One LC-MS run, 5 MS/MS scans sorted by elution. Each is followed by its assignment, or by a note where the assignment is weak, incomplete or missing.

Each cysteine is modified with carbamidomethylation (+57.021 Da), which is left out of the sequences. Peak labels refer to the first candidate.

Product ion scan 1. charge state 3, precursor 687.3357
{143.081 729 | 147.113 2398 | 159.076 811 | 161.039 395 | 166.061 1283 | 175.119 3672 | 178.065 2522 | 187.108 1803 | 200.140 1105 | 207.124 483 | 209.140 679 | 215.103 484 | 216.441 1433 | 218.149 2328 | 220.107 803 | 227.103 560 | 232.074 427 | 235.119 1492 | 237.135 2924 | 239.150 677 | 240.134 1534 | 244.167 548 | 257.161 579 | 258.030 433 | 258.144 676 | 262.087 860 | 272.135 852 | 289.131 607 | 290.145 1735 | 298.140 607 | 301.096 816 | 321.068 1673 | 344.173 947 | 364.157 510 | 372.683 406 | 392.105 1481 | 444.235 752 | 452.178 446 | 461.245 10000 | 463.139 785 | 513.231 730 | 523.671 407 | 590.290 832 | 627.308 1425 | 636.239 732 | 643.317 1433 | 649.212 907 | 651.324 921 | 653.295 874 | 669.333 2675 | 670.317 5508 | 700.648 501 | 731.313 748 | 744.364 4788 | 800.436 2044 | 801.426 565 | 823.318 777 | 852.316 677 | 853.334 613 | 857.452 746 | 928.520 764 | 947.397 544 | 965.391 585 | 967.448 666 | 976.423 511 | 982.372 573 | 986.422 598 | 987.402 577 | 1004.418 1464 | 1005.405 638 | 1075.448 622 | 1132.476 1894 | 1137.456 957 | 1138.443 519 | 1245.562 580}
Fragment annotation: none made
Suggested sequence: unknown

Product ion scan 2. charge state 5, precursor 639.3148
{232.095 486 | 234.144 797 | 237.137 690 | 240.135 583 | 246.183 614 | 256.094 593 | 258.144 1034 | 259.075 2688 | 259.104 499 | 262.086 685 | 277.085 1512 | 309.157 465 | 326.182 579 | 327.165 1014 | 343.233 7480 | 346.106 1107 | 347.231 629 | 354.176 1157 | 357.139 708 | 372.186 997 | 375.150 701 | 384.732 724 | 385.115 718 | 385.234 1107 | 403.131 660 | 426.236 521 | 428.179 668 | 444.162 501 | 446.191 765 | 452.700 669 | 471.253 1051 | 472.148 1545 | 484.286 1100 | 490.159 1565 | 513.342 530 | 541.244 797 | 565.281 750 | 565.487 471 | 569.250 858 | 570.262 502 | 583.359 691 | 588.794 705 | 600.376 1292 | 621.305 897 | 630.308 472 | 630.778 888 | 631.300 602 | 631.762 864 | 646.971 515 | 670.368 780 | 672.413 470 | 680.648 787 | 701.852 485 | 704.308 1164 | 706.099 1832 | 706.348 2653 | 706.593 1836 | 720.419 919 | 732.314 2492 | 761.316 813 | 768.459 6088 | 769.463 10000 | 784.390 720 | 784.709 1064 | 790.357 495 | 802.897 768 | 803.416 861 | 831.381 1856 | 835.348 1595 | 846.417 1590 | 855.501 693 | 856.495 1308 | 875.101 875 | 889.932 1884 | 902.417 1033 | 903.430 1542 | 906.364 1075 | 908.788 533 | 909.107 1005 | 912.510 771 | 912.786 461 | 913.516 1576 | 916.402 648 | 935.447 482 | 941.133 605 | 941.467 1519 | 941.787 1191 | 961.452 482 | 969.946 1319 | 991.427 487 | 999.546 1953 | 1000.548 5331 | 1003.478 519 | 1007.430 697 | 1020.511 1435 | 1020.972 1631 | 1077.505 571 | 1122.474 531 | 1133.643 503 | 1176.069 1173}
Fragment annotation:
| m/z | ion |
|---|---|
| 234.144 | y2 |
| 347.231 | y3 |
| 484.286 | y4 |
| 583.359 | y5 |
| 720.419 | y6 |
| 1133.643 | y10 |
| 802.897 | y14^2+ |
| 846.417 | y15^2+ |
| 889.932 | y16^2+ |
| 969.946 | y17^2+ |
| 646.971 | y17^3+ |
| 680.648 | y18^3+ |
| 1176.069 | y21^2+ |
| 784.390 | y21^3+ |
| 875.101 | y24^3+ |
| 908.788 | y25^3+ |
| 941.133 | y26^3+ |
| 258.144 | b3 |
| 372.186 | b4 |
| 670.368 | y12-18^2+ |
| 961.452 | y17-17^2+ |
| 240.135 | b3-18 |
| 354.176 | b4-18 |
| 941.467 | y26^3+ M+1 |
Suggested sequence: LGSNPTSGKPTITCSSCSSHINSVHVHISK
ID confidence: 99%
Other candidates: -
Backbone bonds with an ion: 16 of 29; Source protein: Bactericidal permeability-increasing protein (BPI, P17213); Stretches of unproven order: L1-S3, S7-K9, P10-I12, C17-H20, I21-V24, S29-K30
Apparently also in the isolation window: EM[Oxidation]SGSPASGIPVK (2+, m/z 638.31): y2 246.183, b2 277.085, y3 343.233, y5 513.342, y6 600.376, y8 768.459, y10 912.510, y11 999.546

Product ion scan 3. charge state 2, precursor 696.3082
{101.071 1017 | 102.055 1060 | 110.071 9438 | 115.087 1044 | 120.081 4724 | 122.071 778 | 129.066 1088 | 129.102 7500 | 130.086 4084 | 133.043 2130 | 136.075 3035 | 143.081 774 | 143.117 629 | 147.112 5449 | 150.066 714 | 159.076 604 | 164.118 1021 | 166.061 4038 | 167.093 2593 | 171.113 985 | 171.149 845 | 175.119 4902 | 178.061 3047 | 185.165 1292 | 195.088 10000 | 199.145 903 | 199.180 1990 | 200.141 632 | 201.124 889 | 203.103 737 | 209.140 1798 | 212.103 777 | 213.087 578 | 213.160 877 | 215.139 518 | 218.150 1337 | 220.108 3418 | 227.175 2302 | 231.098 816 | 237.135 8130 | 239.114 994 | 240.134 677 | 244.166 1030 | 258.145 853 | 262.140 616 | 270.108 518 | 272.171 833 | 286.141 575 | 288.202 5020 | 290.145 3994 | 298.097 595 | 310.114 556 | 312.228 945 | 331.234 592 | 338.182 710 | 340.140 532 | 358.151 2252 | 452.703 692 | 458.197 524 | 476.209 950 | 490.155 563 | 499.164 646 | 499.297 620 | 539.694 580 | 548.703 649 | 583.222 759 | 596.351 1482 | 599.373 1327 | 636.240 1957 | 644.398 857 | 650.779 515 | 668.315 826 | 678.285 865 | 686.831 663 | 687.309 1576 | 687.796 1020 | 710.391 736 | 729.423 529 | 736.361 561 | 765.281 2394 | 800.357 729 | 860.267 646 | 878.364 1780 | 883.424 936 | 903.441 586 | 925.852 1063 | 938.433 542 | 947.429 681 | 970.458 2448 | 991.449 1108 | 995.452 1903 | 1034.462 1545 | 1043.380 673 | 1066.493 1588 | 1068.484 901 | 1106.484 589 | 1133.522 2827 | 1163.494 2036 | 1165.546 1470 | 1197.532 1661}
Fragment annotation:
| m/z | ion |
|---|---|
| 175.119 | y1 |
| 288.202 | y2 |
| 800.357 | y6 |
| 947.429 | y7 |
| 1034.462 | y8 |
| 1197.532 | y9 |
| 195.088 | b2 |
| 358.151 | b3 |
| 736.361 | y6-64 |
| 970.458 | y8-64 |
| 1133.522 | y9-64 |
| 340.140 | b3-18 |
| 167.093 | a2 |
| 687.796 | p-17^2+ |
| 110.071 | Imm-H |
| 120.081 | Imm-F |
| 136.075 | Imm-Y |
Suggested sequence: GHYSFYSM[Oxidation]DIR
ID confidence: 99%
Other candidates: -
Backbone bonds with an ion: 6 of 10; Source protein: Bactericidal permeability-increasing protein (BPI, P17213); Stretches of unproven order: G1-H2, Y6-D9

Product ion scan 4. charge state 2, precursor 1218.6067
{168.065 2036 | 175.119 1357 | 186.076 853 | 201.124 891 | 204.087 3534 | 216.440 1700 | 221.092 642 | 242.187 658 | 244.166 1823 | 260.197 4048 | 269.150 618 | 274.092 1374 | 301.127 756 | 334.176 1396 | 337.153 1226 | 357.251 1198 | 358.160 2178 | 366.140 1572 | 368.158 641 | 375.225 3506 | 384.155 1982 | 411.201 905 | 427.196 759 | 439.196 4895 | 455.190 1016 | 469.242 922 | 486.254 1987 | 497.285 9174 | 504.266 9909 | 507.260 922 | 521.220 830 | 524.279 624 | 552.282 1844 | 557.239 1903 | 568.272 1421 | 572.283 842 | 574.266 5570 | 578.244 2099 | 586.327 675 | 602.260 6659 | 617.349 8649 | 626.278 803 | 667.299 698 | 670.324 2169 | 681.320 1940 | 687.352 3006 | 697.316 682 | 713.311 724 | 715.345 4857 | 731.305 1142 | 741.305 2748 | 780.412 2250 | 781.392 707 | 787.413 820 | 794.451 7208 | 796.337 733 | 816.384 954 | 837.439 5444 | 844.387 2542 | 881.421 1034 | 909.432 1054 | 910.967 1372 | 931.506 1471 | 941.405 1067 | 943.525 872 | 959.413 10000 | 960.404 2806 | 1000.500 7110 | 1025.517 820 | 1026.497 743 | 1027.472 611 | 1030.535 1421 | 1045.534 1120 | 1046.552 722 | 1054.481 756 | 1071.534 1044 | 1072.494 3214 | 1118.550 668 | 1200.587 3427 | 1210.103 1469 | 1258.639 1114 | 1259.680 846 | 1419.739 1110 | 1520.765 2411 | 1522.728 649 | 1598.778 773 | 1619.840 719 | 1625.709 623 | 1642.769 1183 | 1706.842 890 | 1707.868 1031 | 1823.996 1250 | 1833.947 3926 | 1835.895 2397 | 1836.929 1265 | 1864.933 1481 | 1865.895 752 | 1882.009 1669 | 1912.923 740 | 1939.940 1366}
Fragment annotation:
| m/z | ion |
|---|---|
| 175.119 | y1 |
| 497.285 | y4 |
| 794.451 | y7 |
| 931.506 | y8 |
| 1045.534 | y9 |
| 1259.680 | y11 |
| 1419.739 | y12 |
| 1520.765 | y13 |
| 1619.840 | y14 |
| 1706.842 | y15 |
| 1864.933 | y17 |
| 1025.517 | y19^2+ |
| 1118.550 | y20^2+ |
| 201.124 | b2 |
| 572.283 | b5 |
| 1642.769 | b15 |
| 1939.940 | b18 |
| 1625.709 | b15-17 |
| 1210.103 | p-17^2+ |
Suggested sequence: SLWNAGTSVTCTLNHPSLPPQR
ID confidence: 99%
Other candidates: -
Backbone bonds with an ion: 13 of 21; Stretches of unproven order: S1-L2, N4-A5, G6-T7, T12-L13, P16-L18, P19-Q21

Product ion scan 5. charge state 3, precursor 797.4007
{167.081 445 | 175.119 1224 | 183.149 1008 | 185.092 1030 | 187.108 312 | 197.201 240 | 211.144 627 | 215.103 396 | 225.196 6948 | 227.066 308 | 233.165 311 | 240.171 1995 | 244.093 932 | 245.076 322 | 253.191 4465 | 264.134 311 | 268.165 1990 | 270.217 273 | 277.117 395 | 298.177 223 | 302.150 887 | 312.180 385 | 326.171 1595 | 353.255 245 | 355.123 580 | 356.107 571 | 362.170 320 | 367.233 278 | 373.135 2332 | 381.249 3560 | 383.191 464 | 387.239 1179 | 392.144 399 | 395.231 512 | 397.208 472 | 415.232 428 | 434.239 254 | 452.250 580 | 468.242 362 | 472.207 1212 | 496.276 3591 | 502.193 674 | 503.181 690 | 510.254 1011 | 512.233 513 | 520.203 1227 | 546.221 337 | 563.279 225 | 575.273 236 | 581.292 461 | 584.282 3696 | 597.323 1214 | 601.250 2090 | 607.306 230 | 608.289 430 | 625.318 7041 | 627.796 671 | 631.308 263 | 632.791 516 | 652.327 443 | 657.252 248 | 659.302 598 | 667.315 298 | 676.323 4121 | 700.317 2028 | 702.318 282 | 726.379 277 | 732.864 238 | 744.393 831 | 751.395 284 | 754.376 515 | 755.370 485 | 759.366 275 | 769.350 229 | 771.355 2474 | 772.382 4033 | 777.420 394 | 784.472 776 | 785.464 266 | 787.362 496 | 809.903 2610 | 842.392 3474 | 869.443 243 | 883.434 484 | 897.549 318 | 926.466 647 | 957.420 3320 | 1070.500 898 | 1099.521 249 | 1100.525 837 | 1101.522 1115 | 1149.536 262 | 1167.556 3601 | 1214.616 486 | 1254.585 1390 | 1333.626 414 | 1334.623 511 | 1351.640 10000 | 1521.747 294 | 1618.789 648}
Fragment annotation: none made
Suggested sequence: none found

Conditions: Derived from Homo sapiens. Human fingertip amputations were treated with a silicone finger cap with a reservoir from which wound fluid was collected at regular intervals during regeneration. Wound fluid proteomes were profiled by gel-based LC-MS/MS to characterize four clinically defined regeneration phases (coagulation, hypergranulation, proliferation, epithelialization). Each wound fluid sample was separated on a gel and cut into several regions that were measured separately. The sample: material: wound fluid; clinical group: fingertip amputation wound; treatment: silicone finger cap. Protein cleavage by trypsin. Note that the instrument was Q Exactive HF.